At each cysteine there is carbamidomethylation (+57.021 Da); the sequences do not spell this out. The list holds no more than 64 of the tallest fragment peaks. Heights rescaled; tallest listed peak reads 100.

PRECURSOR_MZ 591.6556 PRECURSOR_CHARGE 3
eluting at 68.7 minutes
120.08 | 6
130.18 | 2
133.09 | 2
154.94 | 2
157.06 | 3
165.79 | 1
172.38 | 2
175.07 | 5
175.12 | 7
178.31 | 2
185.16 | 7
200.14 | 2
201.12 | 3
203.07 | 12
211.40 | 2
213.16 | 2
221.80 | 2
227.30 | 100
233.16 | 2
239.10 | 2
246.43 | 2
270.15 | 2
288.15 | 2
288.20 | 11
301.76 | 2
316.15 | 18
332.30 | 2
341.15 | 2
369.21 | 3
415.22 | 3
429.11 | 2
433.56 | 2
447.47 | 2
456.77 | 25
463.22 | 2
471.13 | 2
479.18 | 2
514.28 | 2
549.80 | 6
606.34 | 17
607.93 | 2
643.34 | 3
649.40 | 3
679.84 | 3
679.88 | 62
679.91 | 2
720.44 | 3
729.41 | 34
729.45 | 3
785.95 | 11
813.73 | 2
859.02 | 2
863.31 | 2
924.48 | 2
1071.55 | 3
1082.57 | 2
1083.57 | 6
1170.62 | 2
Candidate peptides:
  SDLVFLADLRPEEIR (prob. 99%)
Modified residues: none
Molecular formula: C79H129N21O25
Mass error: -1.1 ppm
Backbone bonds with an ion: 10 of 14
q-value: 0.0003
Protein: Carbohydrate sulfotransferase 14 (CHST14, Q8NCH0)
Precursor neutral mass: 1771.945 Da
Fragment ions: 175.12 -> y1; 288.20 -> y2; 643.34 -> y5; 456.77 -> y7(2+); 514.28 -> y8(2+); 549.80 -> y9(2+); 606.34 -> y10(2+); 679.88 -> y11(2+); 729.41 -> y12(2+); 785.95 -> y13(2+); 203.07 -> b2; 316.15 -> b3; 415.22 -> b4; 175.07 -> a2; 288.15 -> a3; 185.16 -> int. LV-CO; 213.16 -> int. LV; 120.08 -> F immonium

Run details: The sample originates from Homo sapiens. Tissue was pulverised and extracted in RIPA buffer. EVs were isolated by collagenase digestion, size exclusion chromatography and density gradient ultracentrifugation. Digestion used the PreOmics iST kit (Lys-C/trypsin). Label-free LC-MS/MS was run on an Orbitrap Exploris 480. Digestion: trypsin. MS/MS on Orbitrap Exploris 480, fragmentation by HCD.